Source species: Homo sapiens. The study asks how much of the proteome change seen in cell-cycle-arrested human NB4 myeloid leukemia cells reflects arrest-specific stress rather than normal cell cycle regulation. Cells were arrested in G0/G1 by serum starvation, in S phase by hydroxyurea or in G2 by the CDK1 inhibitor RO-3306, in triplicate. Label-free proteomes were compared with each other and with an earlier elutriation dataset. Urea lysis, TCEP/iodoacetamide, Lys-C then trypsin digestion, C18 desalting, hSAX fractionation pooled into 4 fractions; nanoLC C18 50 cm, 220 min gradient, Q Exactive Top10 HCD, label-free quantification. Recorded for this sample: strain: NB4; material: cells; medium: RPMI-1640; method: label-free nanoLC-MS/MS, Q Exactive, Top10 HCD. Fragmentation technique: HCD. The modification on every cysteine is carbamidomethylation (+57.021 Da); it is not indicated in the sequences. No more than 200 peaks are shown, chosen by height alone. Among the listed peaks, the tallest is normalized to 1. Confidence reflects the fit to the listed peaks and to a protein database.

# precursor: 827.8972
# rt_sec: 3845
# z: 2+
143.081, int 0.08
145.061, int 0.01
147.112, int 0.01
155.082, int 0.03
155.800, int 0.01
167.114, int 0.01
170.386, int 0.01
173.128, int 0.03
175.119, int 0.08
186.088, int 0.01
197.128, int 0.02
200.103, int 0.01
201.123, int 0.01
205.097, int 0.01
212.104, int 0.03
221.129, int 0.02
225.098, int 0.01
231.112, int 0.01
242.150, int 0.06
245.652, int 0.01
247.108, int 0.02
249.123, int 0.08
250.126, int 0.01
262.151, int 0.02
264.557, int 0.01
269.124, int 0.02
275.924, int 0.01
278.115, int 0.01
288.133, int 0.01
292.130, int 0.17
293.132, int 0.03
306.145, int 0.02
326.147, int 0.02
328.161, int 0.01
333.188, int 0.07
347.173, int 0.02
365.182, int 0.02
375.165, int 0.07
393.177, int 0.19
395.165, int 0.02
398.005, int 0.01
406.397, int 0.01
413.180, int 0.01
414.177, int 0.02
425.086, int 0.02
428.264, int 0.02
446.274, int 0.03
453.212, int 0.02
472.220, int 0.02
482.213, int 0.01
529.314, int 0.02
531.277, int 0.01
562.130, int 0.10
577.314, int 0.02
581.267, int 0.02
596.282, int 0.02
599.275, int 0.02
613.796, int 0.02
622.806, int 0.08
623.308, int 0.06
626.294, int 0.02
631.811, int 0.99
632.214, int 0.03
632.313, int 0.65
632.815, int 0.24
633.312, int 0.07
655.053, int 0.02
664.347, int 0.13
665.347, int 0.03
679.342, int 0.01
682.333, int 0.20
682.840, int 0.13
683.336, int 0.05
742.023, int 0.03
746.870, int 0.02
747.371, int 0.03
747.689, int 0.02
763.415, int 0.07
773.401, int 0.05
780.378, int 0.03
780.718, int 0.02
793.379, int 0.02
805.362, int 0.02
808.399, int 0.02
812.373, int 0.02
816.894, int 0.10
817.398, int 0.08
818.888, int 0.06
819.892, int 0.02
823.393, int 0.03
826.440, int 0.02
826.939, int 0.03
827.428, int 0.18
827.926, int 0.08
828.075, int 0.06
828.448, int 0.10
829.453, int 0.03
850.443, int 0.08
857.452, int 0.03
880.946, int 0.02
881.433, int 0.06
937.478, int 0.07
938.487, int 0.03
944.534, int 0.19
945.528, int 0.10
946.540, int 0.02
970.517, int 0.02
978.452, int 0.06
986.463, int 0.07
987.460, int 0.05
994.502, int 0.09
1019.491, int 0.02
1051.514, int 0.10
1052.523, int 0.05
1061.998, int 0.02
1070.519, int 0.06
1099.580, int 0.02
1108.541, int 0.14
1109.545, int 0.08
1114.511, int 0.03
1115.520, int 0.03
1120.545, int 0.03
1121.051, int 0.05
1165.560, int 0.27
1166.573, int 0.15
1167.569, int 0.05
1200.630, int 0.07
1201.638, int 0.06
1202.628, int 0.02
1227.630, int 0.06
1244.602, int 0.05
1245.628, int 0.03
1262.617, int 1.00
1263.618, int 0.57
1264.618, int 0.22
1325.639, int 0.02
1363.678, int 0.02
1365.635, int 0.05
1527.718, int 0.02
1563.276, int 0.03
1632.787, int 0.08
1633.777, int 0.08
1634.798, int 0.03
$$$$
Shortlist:
- SGFTPGGGGSSVSMIASR [0.99]
PTMs: none | Theoretical neutral mass: 1653.7781 Da | Matched intensity: 68% | Source protein: Nuclear autoantigenic sperm protein (NASP, P49321) | Location: 680-697 | Taxon: Homo sapiens | Observed mass: 1653.780 Da | Residues the ladder does not order: S1-G2
Annotation: 145.061 is b2; 155.082 is internal-PG; 175.119 is y1; 205.097 is internal-GF; 212.104 is internal-PGG; 221.129 is internal-FT-CO; 231.112 is internal-FT-H2O; 249.123 is internal-FT; 250.126 is internal-FT 13C; 262.151 is y2; 269.124 is internal-PGGG; 288.133 is internal-GFT-H2O; 292.130 is b3; 293.132 is b3 13C; 306.145 is internal-GFT; 326.147 is internal-PGGGG; 333.188 is y3; 365.182 is a4; 375.165 is b4-H2O; 393.177 is b4; 413.180 is internal-PGGGGS; 428.264 is y4-H2O; 446.274 is y4; 472.220 is b5-H2O; 577.314 is y5; 622.806 is y14-H2O 2+; 623.308 is y14-H2O 2+ 13C; 631.811 is y14 2+; 632.313 is y14 2+ 13C; 632.815 is y14 2+ 13C2; 633.312 is y14 2+ 13C3; 664.347 is y6; 665.347 is y6 13C; 682.333 is y15 2+; 682.840 is y15 2+ 13C; 683.336 is y15 2+ 13C2; 746.870 is y16-H2O 2+; 747.371 is y16-H2O 2+ 13C; 763.415 is y7; 818.888 is precursor-H2O 2+; 850.443 is y8; 937.478 is y9; 938.487 is y9 13C; 994.502 is y10; 1051.514 is y11; 1052.523 is y11 13C; 1108.541 is y12; 1109.545 is y12 13C; 1165.560 is y13; 1166.573 is y13 13C; 1167.569 is y13 13C2; 1244.602 is y14-H2O; 1262.617 is y14; 1263.618 is y14 13C; 1264.618 is y14 13C2; 1363.678 is y15